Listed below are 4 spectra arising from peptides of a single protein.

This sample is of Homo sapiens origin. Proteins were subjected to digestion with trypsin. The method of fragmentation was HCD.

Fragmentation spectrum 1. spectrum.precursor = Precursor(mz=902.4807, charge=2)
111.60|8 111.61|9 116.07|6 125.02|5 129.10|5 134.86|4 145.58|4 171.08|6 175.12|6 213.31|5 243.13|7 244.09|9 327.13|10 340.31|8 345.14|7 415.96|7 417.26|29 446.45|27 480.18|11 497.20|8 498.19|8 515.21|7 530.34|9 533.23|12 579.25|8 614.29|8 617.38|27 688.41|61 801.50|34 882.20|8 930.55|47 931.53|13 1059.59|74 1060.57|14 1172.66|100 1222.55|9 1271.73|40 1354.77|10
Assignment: STDQTVLEELASIKNR
Assignment confidence: 0.99
Labelled peaks:
  171.08 b2-H2O
  175.12 y1
  243.13 int(LE)
  244.09 int(DQ)
  327.13 int(TDQ-H2O)
  345.14 int(TDQ)
  417.26 y3
  515.21 b5-H2O
  530.34 y4
  617.38 y5
  688.41 y6
  801.50 y7
  1172.66 y10
  1271.73 y11
  1354.77 y12-H2O

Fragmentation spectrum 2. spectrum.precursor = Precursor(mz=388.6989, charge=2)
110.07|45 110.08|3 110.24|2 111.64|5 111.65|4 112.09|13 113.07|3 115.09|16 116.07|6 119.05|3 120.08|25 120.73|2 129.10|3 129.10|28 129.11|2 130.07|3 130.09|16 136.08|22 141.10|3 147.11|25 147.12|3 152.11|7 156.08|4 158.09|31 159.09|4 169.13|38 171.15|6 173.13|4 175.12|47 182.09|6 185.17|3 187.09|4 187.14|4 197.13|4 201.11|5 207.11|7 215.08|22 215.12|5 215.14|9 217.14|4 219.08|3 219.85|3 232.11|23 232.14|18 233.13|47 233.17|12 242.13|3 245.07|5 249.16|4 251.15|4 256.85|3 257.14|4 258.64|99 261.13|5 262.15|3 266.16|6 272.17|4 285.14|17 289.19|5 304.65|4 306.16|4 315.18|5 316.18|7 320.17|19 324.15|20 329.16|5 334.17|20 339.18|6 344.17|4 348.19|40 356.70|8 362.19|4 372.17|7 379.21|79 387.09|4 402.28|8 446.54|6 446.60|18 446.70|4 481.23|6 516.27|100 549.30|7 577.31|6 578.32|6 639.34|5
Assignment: M(+15.99)IHFGR
Assignment confidence: 0.98
Labelled peaks:
  110.07 imm. H
  112.09 imm. R-NH3
  120.08 imm. F
  158.09 y1-NH3
  175.12 y1
  197.13 b2-CH4SO
  215.12 y2-NH3
  232.14 y2
  233.13 a2
  251.15 int(IH)
  257.14 int(HF-CO)
  258.64 y4++
  285.14 int(HF)
  315.18 y5++
  356.70 p-CH4SO++
  362.19 y3-NH3
  379.21 y3
  516.27 y4

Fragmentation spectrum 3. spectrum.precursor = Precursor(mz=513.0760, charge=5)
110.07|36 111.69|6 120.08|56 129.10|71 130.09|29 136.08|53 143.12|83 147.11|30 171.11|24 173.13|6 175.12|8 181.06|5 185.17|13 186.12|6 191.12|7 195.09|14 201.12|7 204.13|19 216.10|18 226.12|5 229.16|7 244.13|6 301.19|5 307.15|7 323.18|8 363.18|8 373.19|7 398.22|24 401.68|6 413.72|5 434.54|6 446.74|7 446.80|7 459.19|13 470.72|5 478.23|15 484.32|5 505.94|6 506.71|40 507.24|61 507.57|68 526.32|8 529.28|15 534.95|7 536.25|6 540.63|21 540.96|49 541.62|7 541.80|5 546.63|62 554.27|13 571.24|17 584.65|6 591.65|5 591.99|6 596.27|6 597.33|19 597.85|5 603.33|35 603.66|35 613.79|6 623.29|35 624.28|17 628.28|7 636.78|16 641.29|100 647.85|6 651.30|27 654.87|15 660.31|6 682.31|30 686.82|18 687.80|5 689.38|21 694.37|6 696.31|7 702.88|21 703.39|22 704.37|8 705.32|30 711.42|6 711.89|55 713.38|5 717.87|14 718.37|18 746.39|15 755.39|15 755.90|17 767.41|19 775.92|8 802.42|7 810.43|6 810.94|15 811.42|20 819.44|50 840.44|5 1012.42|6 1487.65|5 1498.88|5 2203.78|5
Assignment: DKFSYIGLSQNNLRVHYKGHGK
Assignment confidence: 0.99
Labelled peaks:
  110.07 imm. H
  120.08 imm. F
  129.10 y1-H2O
  130.09 y1-NH3
  136.08 imm. Y
  143.12 int(IG-CO)
  147.11 y1
  171.11 int(IG)
  173.13 int(LS-CO)
  186.12 y2-H2O
  195.09 int(GH)
  201.12 int(LS)
  204.13 y2
  216.10 int(SQ)
  226.12 b2-H2O
  244.13 b2
  373.19 b3-H2O
  398.22 y4
  413.72 y7++
  478.23 b4
  526.32 y5
  546.63 y14+++
  597.85 y10++
  603.33 y16+++
  623.29 b5-H2O
  641.29 b5
  654.87 y11++
  689.38 y6
  703.39 y12-NH3++
  711.89 y12++
  767.41 y13-NH3++
  775.92 y13++
  819.44 y14++

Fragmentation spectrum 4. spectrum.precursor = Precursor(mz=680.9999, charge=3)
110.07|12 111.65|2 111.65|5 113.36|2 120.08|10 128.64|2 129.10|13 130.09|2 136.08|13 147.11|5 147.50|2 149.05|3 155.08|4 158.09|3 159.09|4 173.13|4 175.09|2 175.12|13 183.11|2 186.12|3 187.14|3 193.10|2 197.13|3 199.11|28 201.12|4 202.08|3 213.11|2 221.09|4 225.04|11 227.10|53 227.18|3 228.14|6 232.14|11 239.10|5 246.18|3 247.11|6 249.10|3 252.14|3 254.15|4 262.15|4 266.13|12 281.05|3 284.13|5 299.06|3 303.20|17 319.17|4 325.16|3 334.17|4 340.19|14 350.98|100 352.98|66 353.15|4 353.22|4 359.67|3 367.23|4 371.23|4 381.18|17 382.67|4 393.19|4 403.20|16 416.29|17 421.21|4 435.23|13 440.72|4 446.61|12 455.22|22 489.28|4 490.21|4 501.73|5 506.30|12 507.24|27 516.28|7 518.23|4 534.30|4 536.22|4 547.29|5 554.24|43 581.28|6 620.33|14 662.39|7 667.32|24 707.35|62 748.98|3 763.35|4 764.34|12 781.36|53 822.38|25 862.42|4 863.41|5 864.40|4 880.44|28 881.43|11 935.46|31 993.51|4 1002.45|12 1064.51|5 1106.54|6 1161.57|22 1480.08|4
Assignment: HQSSNLNVPELN(+0.98)SINMSR
Assignment confidence: 0.99
Labelled peaks:
  110.07 imm. H
  158.09 y1-NH3
  173.13 int(SI-CO)
  175.12 y1
  183.11 int(SI-H2O)
  197.13 int(VP)
  199.11 int(PE-CO)
  201.12 int(SI)
  202.08 int(SN)
  227.10 int(PE)
  228.14 int(NL)
  249.10 b2-NH3
  262.15 y2
  266.13 b2
  325.16 a3
  334.17 b6++
  340.19 int(PEL)
  353.15 b3
  382.67 b7-NH3++
  393.19 y3
  440.72 b8++
  455.22 int(PELN(+0.98))
  490.21 y4-NH3
  507.24 y4
  536.22 b5-H2O
  554.24 b5
  581.28 y10++
  620.33 y5
  667.32 b6
  707.35 y6
  763.35 b7-H2O
  764.34 b7-NH3
  781.36 b7
  822.38 y7
  862.42 b8-H2O
  863.41 b8-NH3
  880.44 b8
  881.43 b16-H2O++
  935.46 y8
  1064.51 y9
  1106.54 b10
  1161.57 y10

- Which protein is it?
  Ran-binding protein 9 (RANBP9, Q96S59).

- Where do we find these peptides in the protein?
  DKFSYIGLSQNNLRVHYKGHGK (173-194), STDQTVLEELASIKNR (392-407), HQSSNLNVPELNSINMSR (532-549), MIHFGR (620-625).

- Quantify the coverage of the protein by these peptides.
  62 of 729 amino acid residues (9%).